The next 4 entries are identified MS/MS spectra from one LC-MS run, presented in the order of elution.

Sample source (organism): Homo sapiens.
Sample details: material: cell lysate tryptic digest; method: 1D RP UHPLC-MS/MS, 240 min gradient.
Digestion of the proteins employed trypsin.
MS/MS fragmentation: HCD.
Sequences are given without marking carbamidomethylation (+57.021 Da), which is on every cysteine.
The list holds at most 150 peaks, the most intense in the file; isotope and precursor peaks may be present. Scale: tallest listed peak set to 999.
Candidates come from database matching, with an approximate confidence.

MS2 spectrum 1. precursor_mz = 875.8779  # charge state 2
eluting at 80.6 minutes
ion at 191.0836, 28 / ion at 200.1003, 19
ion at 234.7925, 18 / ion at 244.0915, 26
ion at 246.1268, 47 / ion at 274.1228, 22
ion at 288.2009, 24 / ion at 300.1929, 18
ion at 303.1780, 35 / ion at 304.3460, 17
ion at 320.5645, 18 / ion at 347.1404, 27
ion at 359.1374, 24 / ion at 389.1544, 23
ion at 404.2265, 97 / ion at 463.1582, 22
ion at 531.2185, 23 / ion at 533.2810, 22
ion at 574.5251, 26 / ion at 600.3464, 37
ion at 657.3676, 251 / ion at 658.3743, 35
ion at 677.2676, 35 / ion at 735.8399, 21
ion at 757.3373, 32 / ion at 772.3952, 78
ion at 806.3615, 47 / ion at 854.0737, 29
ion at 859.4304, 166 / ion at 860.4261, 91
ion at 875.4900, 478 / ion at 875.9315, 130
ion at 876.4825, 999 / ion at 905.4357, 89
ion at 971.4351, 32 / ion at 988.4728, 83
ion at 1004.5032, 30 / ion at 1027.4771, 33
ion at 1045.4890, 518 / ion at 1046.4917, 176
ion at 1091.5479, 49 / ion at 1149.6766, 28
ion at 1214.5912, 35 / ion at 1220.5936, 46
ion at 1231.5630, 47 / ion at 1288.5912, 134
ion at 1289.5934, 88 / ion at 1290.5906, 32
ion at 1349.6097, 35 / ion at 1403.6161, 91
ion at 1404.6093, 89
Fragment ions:
1045.4890 → y11
657.3676 → y7
1046.4917 → y11 isotope
859.4304 → y9
1288.5912 → y13
404.2265 → y4
1403.6161 → y14
860.4261 → y9 isotope
1404.6093 → y14 isotope
1289.5934 → y13 isotope
988.4728 → y10
772.3952 → y8
1231.5630 → y12
600.3464 → y6
303.1780 → y3
658.3743 → y7 isotope
1027.4771 → y11-H2O
1290.5906 → y13 2nd isotope
971.4351 → y10-NH3
757.3373 → y15-H2O(2+)
191.0836 → a2
347.1404 → b3
244.0915 → int QD
359.1374 → int DGW
Hits:
1. SMQDGWGESDGPVTGAR as its M+1 isotope | 90%
Mods: none
Intensity explained: 49%

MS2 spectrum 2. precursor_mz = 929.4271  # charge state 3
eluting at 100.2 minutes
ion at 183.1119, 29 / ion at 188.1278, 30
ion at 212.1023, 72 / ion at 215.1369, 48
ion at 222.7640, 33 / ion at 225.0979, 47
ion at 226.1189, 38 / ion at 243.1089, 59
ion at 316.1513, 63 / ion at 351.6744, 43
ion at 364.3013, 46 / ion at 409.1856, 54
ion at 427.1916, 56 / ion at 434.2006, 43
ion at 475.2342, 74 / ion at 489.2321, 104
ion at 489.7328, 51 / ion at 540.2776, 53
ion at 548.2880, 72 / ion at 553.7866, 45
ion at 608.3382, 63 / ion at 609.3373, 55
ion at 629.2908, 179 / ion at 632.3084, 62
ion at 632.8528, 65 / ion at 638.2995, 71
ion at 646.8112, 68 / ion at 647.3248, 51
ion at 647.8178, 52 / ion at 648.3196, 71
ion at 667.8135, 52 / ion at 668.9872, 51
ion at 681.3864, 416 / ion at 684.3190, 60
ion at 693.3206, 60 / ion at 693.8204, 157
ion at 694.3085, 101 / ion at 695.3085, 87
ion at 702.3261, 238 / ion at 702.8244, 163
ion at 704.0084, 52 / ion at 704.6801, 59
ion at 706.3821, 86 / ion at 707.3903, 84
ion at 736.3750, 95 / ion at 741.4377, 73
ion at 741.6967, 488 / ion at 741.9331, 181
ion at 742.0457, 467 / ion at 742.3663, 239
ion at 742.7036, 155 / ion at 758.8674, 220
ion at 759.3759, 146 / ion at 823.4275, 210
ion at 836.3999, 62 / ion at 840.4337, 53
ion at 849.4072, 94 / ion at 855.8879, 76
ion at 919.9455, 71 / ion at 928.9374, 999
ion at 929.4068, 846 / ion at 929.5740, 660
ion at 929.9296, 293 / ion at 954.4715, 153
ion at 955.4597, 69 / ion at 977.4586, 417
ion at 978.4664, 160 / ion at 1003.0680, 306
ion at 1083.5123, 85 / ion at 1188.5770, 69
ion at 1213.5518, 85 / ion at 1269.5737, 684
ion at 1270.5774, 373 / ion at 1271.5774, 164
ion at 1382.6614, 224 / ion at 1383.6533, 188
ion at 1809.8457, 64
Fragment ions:
1269.5737 → y11
977.4586 → b9
1270.5774 → y11 isotope
702.3261 → b7
1382.6614 → y12
758.8674 → b14(2+)
823.4275 → y7
1383.6533 → y12 isotope
629.2908 → b12-H2O(2+)
1271.5774 → y11 2nd isotope
978.4664 → b9 isotope
693.8204 → b13-NH3(2+)
954.4715 → y8
759.3759 → b14(2+) isotope
489.2321 → b9(2+)
849.4072 → b8
1083.5123 → y9
212.1023 → b4(2+)
638.2995 → b12(2+)
316.1513 → b6(2+)
608.3382 → y5
693.3206 → b13-H2O(2+)
684.3190 → b7-H2O
243.1089 → int QN
427.1916 → int QPNS
609.3373 → y5 isotope
540.2776 → int PNSQI
489.7328 → b9(2+) isotope
225.0979 → b2
351.6744 → b7(2+)
226.1189 → int QP
Hits:
1. HSTPHAAFQPNSQIGEEMSQNSFIK as its M+1 isotope | 85%
2. something else | 15%
Mods: none
Intensity explained: 38%

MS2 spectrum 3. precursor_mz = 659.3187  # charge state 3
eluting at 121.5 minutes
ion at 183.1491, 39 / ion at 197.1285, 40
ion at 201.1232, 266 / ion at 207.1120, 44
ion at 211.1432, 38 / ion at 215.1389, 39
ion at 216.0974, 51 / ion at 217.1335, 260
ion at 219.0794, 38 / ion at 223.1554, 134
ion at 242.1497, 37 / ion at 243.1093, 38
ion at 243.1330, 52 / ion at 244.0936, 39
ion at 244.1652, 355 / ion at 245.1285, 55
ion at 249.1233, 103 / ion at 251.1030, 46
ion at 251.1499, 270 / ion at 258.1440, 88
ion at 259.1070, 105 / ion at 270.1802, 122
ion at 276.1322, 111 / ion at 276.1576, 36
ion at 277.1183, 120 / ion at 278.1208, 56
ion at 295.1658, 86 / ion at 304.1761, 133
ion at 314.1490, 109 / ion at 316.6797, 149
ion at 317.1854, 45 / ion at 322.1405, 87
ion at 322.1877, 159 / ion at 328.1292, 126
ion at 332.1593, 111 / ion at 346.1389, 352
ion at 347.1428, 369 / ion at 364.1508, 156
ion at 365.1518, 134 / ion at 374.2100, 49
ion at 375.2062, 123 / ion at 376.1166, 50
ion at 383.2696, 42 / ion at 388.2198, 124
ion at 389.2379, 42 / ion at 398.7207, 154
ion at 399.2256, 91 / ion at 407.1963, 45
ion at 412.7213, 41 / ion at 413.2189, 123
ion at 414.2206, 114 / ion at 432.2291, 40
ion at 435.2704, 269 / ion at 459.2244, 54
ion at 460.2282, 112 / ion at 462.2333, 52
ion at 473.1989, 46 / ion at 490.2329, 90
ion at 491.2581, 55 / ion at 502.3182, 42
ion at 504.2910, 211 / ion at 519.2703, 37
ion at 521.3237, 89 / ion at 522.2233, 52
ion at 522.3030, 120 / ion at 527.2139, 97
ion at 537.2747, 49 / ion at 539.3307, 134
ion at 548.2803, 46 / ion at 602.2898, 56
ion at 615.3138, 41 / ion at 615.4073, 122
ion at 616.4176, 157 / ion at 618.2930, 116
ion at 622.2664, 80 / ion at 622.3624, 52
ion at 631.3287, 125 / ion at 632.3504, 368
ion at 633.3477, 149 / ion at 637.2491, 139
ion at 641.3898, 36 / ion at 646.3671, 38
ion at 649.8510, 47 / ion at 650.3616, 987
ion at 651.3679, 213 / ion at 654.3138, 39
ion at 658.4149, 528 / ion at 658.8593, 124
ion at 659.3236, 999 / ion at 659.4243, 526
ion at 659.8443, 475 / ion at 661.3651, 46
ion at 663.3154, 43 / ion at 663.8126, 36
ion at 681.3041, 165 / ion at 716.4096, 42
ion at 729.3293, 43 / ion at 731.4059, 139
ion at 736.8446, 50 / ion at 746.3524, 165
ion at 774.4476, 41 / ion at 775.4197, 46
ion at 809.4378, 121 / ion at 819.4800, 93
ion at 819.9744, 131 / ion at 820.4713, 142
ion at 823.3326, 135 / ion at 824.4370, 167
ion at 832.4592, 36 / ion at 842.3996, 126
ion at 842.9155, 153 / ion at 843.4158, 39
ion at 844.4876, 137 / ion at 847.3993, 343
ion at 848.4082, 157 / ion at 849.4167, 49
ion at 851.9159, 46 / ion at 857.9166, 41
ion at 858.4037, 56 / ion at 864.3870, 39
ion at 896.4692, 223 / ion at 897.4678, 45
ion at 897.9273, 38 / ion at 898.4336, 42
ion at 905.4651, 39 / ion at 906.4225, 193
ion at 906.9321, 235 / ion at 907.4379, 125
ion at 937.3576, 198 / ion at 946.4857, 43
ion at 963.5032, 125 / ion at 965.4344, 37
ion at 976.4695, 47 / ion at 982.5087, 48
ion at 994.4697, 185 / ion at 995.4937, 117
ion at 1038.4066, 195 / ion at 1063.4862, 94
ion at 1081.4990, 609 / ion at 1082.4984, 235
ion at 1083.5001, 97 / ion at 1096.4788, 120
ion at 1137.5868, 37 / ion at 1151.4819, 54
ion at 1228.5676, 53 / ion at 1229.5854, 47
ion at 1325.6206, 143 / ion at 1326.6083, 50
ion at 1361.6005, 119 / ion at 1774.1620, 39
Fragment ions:
650.3616 → b6
1081.4990 → y9
632.3504 → b6-H2O
244.1652 → y2
847.3993 → y7
251.1499 → b2
435.2704 → b4
201.1232 → int LS
217.1335 → int PF-CO
1082.4984 → y9 isotope
906.9321 → b16-NH3(2+) isotope
651.3679 → b6 isotope
504.2910 → b5-H2O
906.4225 → b16-NH3(2+)
994.4697 → y8
746.3524 → y6
322.1877 → b3
848.4082 → y7 isotope
316.6797 → b6-H2O(2+)
633.3477 → b6-H2O isotope
1325.6206 → y11
223.1554 → a2
304.1761 → b3-H2O
907.4379 → b16-NH3(2+) 2nd isotope
963.5032 → b9-H2O
375.2062 → y3
522.3030 → b5
618.2930 → y5
332.1593 → int PFS
314.1490 → int PFS-H2O
249.1233 → int FT
1083.5001 → y9 2nd isotope
1063.4862 → y9-H2O
490.2329 → y4
245.1285 → int PF
491.2581 → b9(2+)
1228.5676 → y10
216.0974 → int SQ
374.2100 → b7(2+)
849.4167 → y7 2nd isotope
473.1989 → int TQQD
729.3293 → y6-NH3
663.3154 → y11(2+)
615.3138 → b11(2+)
654.3138 → y11-H2O(2+)
244.0936 → int QD
663.8126 → y11(2+) isotope
Hits:
1. HLALSQPFSFTQQDMPK as its M+1 isotope | 90%
Mods: none
Intensity explained: 42%

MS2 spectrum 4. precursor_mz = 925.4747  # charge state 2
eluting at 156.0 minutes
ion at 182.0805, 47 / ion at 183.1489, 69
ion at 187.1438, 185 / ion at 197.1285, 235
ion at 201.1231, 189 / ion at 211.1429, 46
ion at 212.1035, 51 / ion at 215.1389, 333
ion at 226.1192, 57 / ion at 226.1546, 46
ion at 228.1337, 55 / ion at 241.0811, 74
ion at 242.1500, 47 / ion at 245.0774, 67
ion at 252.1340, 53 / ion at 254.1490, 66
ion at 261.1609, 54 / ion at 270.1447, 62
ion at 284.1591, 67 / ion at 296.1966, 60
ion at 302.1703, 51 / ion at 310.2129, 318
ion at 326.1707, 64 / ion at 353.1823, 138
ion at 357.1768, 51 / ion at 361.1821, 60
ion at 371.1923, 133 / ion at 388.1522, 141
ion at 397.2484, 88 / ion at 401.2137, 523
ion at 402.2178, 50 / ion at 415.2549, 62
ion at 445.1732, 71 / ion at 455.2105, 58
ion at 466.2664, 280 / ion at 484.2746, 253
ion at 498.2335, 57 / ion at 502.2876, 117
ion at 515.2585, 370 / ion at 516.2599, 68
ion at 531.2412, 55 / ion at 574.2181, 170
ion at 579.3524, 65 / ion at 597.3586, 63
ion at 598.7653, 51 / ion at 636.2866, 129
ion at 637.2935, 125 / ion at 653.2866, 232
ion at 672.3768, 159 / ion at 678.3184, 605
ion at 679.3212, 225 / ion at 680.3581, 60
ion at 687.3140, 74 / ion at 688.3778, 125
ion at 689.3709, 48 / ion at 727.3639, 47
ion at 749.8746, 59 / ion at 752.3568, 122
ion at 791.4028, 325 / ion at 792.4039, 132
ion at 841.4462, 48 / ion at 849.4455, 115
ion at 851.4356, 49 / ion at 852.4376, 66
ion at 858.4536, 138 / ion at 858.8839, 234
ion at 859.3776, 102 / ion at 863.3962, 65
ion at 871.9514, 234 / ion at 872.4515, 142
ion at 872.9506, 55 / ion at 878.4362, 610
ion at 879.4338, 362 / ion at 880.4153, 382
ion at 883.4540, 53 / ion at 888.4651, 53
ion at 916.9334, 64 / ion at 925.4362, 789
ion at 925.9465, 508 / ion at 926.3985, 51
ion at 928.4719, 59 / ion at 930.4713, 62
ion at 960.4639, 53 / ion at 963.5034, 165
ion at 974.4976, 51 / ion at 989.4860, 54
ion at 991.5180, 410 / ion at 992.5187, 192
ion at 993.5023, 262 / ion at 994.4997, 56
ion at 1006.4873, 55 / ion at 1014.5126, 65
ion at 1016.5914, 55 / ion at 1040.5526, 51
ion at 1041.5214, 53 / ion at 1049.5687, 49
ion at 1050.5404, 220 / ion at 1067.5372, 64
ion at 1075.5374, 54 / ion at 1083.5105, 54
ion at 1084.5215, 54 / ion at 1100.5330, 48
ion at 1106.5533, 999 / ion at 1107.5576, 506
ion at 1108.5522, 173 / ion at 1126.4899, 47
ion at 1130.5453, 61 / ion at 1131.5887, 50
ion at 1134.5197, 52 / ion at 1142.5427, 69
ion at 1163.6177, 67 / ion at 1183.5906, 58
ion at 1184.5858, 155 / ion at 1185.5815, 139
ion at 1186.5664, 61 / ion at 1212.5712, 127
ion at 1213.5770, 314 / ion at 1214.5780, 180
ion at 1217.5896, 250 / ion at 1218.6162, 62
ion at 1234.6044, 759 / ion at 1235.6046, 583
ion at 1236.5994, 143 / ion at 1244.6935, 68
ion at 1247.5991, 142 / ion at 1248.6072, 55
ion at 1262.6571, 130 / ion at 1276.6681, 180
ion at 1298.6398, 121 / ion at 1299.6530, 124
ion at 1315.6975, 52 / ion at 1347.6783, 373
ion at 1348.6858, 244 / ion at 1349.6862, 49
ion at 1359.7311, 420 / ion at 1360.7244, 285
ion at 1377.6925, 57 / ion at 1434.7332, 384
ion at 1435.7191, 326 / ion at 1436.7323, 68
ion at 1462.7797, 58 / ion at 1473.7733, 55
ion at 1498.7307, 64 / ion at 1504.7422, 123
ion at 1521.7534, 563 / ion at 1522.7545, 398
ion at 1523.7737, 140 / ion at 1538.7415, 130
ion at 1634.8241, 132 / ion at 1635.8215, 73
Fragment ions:
1106.5533 → y9
1234.6044 → y10
878.4362 → y7
678.3184 → y5
1235.6046 → y10 isotope
1521.7534 → y13
401.2137 → y3
1107.5576 → y9 isotope
991.5180 → y8
1522.7545 → y13 isotope
1434.7332 → y12
1347.6783 → y11
515.2585 → y4
879.4338 → y7 isotope
215.1389 → b2
791.4028 → y6
310.2129 → b3-H2O
484.2746 → b5-H2O
1217.5896 → y10-NH3
1348.6858 → y11 isotope
197.1285 → b2-H2O
679.3212 → y5 isotope
992.5187 → y8 isotope
201.1231 → int IS
187.1438 → a2
1108.5522 → y9 2nd isotope
1236.5994 → y10 2nd isotope
858.4536 → b8
792.4039 → y6 isotope
1634.8241 → y14
1504.7422 → y13-NH3
502.2876 → b5
397.2484 → b4-H2O
1635.8215 → y14 isotope
516.2599 → y4 isotope
284.1591 → int TIS-H2O
597.3586 → b6-H2O
415.2549 → b4
498.2335 → y4-NH3
302.1703 → int TIS
1040.5526 → b10-H2O
974.4976 → y8-NH3
357.1768 → int LQD
212.1035 → int NP
402.2178 → y3 isotope
1349.6862 → y11 2nd isotope
242.1500 → int LQ
Hits:
1. ITISSLQDLSIYNPER as its M+1 isotope | 90%
Mods: none
Intensity explained: 51%